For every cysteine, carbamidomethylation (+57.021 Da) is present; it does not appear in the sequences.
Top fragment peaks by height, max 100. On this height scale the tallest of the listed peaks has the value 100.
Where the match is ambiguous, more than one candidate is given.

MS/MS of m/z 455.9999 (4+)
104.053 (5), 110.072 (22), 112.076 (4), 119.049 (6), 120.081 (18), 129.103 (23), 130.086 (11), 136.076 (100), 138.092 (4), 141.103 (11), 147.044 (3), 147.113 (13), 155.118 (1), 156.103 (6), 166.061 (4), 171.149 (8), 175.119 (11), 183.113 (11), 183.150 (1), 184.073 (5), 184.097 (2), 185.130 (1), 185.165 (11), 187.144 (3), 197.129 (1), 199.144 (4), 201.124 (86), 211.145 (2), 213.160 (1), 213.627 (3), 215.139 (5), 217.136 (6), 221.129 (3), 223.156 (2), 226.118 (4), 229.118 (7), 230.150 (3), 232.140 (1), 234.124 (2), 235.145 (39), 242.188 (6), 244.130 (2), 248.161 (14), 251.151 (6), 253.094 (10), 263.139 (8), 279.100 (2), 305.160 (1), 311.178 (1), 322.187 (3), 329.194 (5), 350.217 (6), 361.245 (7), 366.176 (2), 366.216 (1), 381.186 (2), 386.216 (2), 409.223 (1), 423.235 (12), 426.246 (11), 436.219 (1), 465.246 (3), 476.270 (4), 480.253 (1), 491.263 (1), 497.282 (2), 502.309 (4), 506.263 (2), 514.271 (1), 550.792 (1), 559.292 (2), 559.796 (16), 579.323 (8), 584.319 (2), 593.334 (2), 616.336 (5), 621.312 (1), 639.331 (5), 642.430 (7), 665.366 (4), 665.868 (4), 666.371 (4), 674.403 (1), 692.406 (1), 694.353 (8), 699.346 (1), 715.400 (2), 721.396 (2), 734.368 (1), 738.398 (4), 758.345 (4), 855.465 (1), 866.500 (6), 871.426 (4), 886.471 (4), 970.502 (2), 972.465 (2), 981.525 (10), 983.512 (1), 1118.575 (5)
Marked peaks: y1 at 147.113, y2 at 248.161, y3 at 361.245, y4 at 476.270, y5 at 639.331, y6 at 738.398, y7 at 866.500, y8 at 981.525, y8^2 at 491.263, y9 at 1118.575, y9^2 at 559.796, y10^2 at 616.336, y11^2 at 665.868, y12^2 at 715.400, b2 at 229.118, y1-H2O at 129.103, y1-NH3 at 130.086, y2-H2O at 230.150, y5-H2O at 621.312, y9-H2O^2 at 550.792, a2 at 201.124, internal VV-CO at 171.149, internal VI-CO at 185.165, internal IT-CO at 187.144, internal IT-H2O at 197.129, internal VV at 199.144, internal VI at 213.160, internal IT at 215.139, internal IH-CO at 223.156, internal YV-CO at 235.145, internal DK at 244.130, internal IH at 251.151, internal HD at 253.094, internal YV at 263.139, internal VIH at 350.217, internal IHD at 366.176, internal HDK at 381.186, internal VIHD at 465.246, internal HDKV at 480.253, internal DKVY at 506.263, imm(H) at 110.072, imm(Y) at 136.076, y11^2 13C at 666.371
Plausible peptides:
- DLYVVIHDKVYDITK (secure, 99%)
Theoretical neutral mass: 1819.9720 Da
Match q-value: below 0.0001
Source protein: Probable cytochrome b5 (B23L21.190, Q9P5L0)
Stretches of unproven order: D1-L2

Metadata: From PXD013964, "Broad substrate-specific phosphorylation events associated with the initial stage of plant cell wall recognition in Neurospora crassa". This one is from Neurospora crassa. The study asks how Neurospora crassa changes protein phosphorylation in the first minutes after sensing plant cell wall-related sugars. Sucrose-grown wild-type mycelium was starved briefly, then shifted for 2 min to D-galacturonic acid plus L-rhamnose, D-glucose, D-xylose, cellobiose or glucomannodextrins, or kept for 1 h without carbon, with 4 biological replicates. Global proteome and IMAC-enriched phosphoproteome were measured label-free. Sample conditions: strain: FGSC 2489; genotype: wild type; medium: Vogel's salts, pre-grown on 2% sucrose; treatment: D-galacturonic acid + L-rhamnose; dose: 1 mM each; time: 2 minute. Cleavage enzyme: trypsin. MS instrument: Q Exactive.